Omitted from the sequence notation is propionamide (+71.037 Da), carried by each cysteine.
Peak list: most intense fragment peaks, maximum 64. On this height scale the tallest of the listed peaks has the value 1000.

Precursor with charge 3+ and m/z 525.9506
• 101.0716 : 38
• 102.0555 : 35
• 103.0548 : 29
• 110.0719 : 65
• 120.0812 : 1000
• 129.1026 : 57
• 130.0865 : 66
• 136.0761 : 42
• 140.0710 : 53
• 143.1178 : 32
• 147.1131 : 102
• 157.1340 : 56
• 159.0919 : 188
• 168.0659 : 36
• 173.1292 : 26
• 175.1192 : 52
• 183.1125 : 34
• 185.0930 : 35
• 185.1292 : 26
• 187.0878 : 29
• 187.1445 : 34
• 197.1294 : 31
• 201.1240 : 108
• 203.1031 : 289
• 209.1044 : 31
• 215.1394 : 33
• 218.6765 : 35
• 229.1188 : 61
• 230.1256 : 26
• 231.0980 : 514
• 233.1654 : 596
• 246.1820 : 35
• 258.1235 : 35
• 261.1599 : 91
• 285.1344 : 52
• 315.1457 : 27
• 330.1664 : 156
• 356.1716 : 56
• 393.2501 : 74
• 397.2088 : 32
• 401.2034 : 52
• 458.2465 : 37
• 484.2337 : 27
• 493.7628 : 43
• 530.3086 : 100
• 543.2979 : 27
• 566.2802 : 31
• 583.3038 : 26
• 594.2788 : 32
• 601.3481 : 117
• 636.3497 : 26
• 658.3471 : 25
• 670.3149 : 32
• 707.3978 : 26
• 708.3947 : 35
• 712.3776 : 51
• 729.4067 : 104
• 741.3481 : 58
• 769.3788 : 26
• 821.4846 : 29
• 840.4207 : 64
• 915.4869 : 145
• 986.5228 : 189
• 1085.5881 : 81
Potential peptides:
1. FITEVAWQAHFVK, 99%
Formula: C77H110N18O18 | Calculated mass: 1574.8245 Da | Precursor mass error: +3.4 ppm | Cleavages seen: 10 of 12 | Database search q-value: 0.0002
Marked peaks: F immonium at 120.0812; a2 at 233.1654; int(TE) at 231.0980; int(TE-CO) at 203.1031; y8 at 986.5228; W immonium at 159.0919; int(TEV) at 330.1664; y7 at 915.4869; y5 at 601.3481; int(EV-CO) at 201.1240; y6 at 729.4067; y1 at 147.1131; y4 at 530.3086; b2 at 261.1599; y9 at 1085.5881; y3 at 393.2501; y1-NH3 at 130.0865; H immonium at 110.0719; int(EV) at 229.1188; y1-H2O at 129.1026; int(AHF) at 356.1716; int(HF) at 285.1344; int(TEVA) at 401.2034; y6-NH3 at 712.3776; y8^2 at 493.7628; Q immonium at 101.0716; y7^2 at 458.2465; y2 at 246.1820; E immonium at 102.0555; int(AW) at 258.1235; int(IT-CO) at 187.1445; int(IT) at 215.1394; int(AH) at 209.1044; y3^2 at 197.1294; y9^2 at 543.2979; int(QAHF) at 484.2337; int(WQ) at 315.1457; y11^2 at 658.3471

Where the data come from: The enzyme used for digestion was trypsin. Acquired on Q Exactive.